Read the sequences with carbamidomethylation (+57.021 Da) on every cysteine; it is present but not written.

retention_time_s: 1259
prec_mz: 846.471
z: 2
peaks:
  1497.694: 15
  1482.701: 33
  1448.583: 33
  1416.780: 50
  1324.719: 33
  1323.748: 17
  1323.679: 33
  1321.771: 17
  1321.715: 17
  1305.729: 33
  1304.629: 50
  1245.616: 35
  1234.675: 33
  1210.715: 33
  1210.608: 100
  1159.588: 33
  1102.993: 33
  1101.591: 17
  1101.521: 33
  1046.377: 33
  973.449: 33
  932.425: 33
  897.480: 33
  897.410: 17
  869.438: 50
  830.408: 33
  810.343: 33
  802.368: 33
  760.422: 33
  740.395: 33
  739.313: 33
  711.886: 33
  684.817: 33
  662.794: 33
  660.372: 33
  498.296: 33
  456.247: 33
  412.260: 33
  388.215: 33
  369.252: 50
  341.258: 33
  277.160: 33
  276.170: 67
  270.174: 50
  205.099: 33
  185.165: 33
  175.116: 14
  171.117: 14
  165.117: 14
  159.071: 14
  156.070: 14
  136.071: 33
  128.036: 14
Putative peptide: LVASSADKFIVVADTR
ID confidence: strong
Molecular formula: C75H126N20O24
Monoisotopic mass: 1690.9254 Da
Matched intensity: 16%
Bonds covered: 6 of 15
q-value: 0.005
Neutral mass: 1690.927 Da
What each peak is:
y1+	175.116
a2+	185.165
y2+	276.170
y6+	660.372
y14++	740.395
y11+	1234.675
y12+	1321.715
b14+	1416.780

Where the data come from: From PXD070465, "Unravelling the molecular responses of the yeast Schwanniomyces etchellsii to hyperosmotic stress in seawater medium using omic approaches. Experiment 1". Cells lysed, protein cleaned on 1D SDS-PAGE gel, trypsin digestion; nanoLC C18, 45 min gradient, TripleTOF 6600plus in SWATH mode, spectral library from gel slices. Sample conditions: organism: Schwanniomyces etchellsii; strain: CECT 11406; material: yeast cells. Digestion enzyme: trypsin. The measurements were made on TripleTOF 6600+.